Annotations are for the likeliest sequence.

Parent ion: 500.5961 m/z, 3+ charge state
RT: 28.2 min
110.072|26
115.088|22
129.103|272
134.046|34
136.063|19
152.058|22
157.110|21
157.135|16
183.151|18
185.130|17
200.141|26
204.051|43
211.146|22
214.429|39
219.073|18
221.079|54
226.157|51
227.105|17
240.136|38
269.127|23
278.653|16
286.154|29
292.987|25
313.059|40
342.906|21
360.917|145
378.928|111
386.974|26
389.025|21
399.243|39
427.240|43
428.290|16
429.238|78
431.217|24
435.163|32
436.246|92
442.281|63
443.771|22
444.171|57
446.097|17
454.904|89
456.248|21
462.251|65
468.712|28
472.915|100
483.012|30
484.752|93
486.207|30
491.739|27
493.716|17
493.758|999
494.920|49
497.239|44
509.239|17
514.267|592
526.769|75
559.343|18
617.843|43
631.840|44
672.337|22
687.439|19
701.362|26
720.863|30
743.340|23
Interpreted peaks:
| m/z | ion |
|---|---|
| 134.05 | y(1) |
| 221.08 | y(2) |
| 431.22 | y(4) |
| 701.36 | y(6) |
| 429.24 | y(7)^2 |
| 493.76 | y(8)^2 |
| 672.34 | y(11)^2 |
| 286.15 | b(2) |
| 514.27 | b(4) |
| 484.75 | y(8)-H2O^2 |
| 269.13 | b(2)-NH3 |
| 497.24 | b(4)-NH3 |
| 526.77 | b(8)-NH3^2 |
| 631.84 | b(10)-NH3^2 |
| 494.92 | precursor-NH3^3 |
| 183.15 | internal PL-CO |
| 211.15 | internal PL |
Assignment: REIDERNRPLSD [confident]
Modifications: none; Monoisotopic mass: 1498.7488 Da; Precursor error: +11.8 ppm; Bonds covered: 8 of 11; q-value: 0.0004; Organism: Homo sapiens; Residues the ladder does not order: I3-D4, N7-R8, P9-L10

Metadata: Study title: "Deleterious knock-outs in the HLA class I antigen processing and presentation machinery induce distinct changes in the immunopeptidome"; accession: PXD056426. The specimen is from Homo sapiens. Recorded for this sample: strain: HAP1; material: cultured cells; extract: HLA class I immunopeptides (W6/32 immunoprecipitation). Keep in mind that nobody digested this sample with a protease before measuring it. Note that the data were acquired on Q Exactive HF with HCD fragmentation.